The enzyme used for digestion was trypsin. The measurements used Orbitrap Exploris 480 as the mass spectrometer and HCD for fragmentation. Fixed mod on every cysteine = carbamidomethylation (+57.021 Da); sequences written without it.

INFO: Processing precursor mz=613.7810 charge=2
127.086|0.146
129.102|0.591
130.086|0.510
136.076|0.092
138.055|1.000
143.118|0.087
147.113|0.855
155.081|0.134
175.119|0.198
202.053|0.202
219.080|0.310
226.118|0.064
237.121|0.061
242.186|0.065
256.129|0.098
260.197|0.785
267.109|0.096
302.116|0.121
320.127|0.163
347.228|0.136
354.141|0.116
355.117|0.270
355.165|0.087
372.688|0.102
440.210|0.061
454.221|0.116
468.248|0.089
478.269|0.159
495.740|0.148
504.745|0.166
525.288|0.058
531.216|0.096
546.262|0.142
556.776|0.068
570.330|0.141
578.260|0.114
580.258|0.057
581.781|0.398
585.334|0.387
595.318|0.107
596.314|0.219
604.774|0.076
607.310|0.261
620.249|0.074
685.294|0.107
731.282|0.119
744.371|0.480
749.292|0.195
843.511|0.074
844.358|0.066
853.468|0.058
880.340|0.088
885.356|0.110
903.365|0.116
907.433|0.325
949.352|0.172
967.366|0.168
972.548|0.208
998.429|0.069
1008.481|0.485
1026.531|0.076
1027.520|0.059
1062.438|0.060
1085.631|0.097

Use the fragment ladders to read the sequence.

The 2+ precursor ion, m/z 613.7810, has neutral mass 1225.547 Da.

Beginning at water plus a proton (19.018), read the y ions from the C-terminus:
y1 147.113: +128.095 = K
y2 260.197: +113.084 = L/I
y3 347.228: +87.031 = S
y4 478.269: +131.041 = M
y5 607.310: +129.041 = E
y6 744.371: +137.061 = H
y7 907.433: +163.062 = Y
y8 1008.481: +101.048 = T
Difference between MH+ and the last y ion: 218.07 = perhaps A + M(+15.99), or M + S (order unknown)

b ladder as read from the N-terminus, with a proton (1.007) as the base:
b2 219.080: +218.073 = perhaps A + M(+15.99), or M + S (order unknown)
b3 320.127: +101.047 = T
b5 620.249: +300.122 = perhaps H + Y, or N + W (order unknown)
b6 749.292: +129.043 = E
b7 880.340: +131.048 = M
b8 967.366: +87.026 = S
Whole peptide (MH+, less water) minus the last b ion: 241.18 = perhaps K + L/I (order unknown)

So far the sequence reads <218.073>TYHEMSLK, with masses in place of the unread parts. L stands for leucine or isoleucine, which have the same mass.

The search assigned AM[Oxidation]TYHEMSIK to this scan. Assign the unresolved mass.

The gap of 218.073 is AM[Oxidation], calculated 218.073.
Calculated mass 1225.547 Da; observed 1225.547 Da.

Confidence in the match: confident, 99%
Annotation:
mz,ion
147.113,y1
260.197,y2
347.228,y3
478.269,y4
607.310,y5
744.371,y6
372.688,y6²⁺
907.433,y7
454.221,y7²⁺
1008.481,y8
504.745,y8²⁺
578.260,y9²⁺
219.080,b2
320.127,b3
620.249,b5
749.292,b6
880.340,b7
967.366,b8
129.102,y1-H2O
130.086,y1-NH3
242.186,y2-H2O
495.740,y8-H2O²⁺
546.262,y9-CH4SO²⁺
155.081,b2-CH4SO
256.129,b3-CH4SO
302.116,b3-H2O
685.294,b6-CH4SO
731.282,b6-H2O
903.365,b8-CH4SO
949.352,b8-H2O
1062.438,b9-H2O
581.781,prec-CH4SO²⁺
604.774,prec-H2O²⁺
267.109,internal-HE
531.216,internal-TYHE
136.076,immonium Y